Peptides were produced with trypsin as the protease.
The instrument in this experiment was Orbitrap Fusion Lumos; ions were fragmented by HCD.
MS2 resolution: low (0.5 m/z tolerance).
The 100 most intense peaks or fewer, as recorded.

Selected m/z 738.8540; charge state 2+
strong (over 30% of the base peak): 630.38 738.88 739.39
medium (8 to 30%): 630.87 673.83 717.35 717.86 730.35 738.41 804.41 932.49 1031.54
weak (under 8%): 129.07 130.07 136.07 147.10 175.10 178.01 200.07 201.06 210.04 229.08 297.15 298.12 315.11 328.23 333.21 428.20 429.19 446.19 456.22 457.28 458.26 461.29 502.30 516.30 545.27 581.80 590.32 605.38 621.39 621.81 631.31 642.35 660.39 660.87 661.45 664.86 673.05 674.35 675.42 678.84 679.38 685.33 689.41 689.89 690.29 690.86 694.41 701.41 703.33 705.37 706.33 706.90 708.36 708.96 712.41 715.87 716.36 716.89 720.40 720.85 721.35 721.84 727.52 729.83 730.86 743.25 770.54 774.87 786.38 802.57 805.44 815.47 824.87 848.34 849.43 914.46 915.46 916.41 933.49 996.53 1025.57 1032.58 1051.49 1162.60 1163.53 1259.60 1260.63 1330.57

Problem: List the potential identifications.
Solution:
1) [+43.0058]-SSPMVQVDEKGEK	fairly high, 85%

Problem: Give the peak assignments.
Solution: 630.38 -> y11(2+) | 932.49 -> y8 | 804.41 -> y7 | 1031.54 -> y9 | 673.83 -> y12(2+) | 705.37 -> y6 | 1259.60 -> y11 | 446.19 -> b4 | 933.49 -> y8+i | 729.83 -> precursor-18(2+) | 1162.60 -> y10 | 1032.58 -> y9+i | 915.46 -> y8-17 | 315.11 -> b3 | 545.27 -> b5 | 706.33 -> y6+i | 147.10 -> y1 | 590.32 -> y5 | 129.07 -> y1-18 | 516.30 -> y9(2+) | 461.29 -> y4 | 333.21 -> y3 | 200.07 -> b2-18 | 1260.63 -> y11+i | 805.44 -> y7+i | 297.15 -> b3-18 | 914.46 -> y8-18 | 581.80 -> y10(2+) | 1163.53 -> y10+i | 428.20 -> b4-18 | 786.38 -> y7-18 | 916.41 -> y8-17+i | 1330.57 -> b12

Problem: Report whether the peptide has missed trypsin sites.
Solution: It contains 1, located after K10.

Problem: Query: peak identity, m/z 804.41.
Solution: m/z 804.41 = y7; the last 7 residues (VDEKGEK), charge 1+.